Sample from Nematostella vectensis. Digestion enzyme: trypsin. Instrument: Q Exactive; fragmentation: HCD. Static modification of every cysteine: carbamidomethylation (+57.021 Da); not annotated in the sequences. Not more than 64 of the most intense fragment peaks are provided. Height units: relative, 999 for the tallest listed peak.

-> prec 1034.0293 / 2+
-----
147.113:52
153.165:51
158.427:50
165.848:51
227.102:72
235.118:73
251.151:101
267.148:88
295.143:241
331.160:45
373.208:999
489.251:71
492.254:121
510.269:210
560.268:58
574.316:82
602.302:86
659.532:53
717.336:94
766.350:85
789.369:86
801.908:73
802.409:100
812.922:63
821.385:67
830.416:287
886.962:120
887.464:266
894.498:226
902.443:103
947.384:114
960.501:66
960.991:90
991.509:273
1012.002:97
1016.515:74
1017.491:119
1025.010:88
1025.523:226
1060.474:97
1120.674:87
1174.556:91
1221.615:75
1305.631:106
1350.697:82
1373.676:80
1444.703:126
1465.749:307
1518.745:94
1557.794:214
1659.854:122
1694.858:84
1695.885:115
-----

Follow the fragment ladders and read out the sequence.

The precursor, m/z 1034.0293 with charge state 2+, has neutral mass 2066.044 Da.

In the y series, reading runs from the C-terminus and begins at water plus a proton (19.018):
y1 147.113: +128.095 = K
y3 373.208: +226.095 = a gap that fits E + P (order open)
y4 510.269: +137.061 = H
y? 894.498: +384.229 = unidentified residues
y? 1120.674: +226.176 = perhaps L/I + L/I
y? 1465.749: +345.075 = unidentified residues
Between the last y ion and the whole peptide (MH+): 601.30 = unidentified residues

The b ions, taken from the N-terminus, build up from a proton (1.007):
b2 295.143: +294.136 = perhaps F + F
b? 602.302: +307.159 = unidentified residues
b? 717.336: +115.034 = D
b? 947.384: +230.048 = perhaps D + D
b? 1060.474: +113.090 = L/I
b? 1373.676: +313.202 = unidentified residues
b? 1444.703: +71.027 = A
b? 1557.794: +113.091 = L/I
b? 1694.858: +137.064 = H
End of the b ladder to MH+ - H2O: 354.18 = unidentified residues

Across the two ladders, b 1060.474 to the complement of y 894.498: 113.09 = L/I
Across the two ladders, b 1373.676 to the complement of y 894.498: 200.12 = a gap that fits L/I + S, or T + V (order open)

The steps fix {294.136}{307.159}D{230.048}LL{200.12}ALH{226.095}K, where a mass stands for residues that they leave open. Leu and Ile weigh the same, so both are written L.

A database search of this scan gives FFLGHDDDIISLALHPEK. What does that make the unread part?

294.136: FF, 294.137 by calculation
307.159: LGH, 307.164 by calculation
230.048: DD, 230.054 by calculation
200.12: SL, 200.116 by calculation
226.095: PE, 226.095 by calculation
Whole peptide: calculated 2066.047 Da, measured 2066.044.

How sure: 99%
Peak assignments:
  373.208 y3+
  1465.749 y13+
  830.416 y15++
  887.464 b16-H2O++
  295.143 b2+
  894.498 y8+
  1025.523 prec-NH3++
  1557.794 b14+
  510.269 y4+
  1444.703 b13+
  1659.854 y15+
  492.254 y4-H2O+
  886.962 y16++
  947.384 b8+
  251.151 internal LH
  802.409 y14++ iso1
  1060.474 b9+
  717.336 b6+
  960.991 b17++
  1025.010 prec-H2O++
  267.148 a2+
  1120.674 y10+
  602.302 b5+
  1694.858 b15+
  574.316 a5+
  1373.676 b12+
  801.908 y14++
  235.118 internal HP
  227.102 internal PE
  960.501 y17++
  147.113 y1+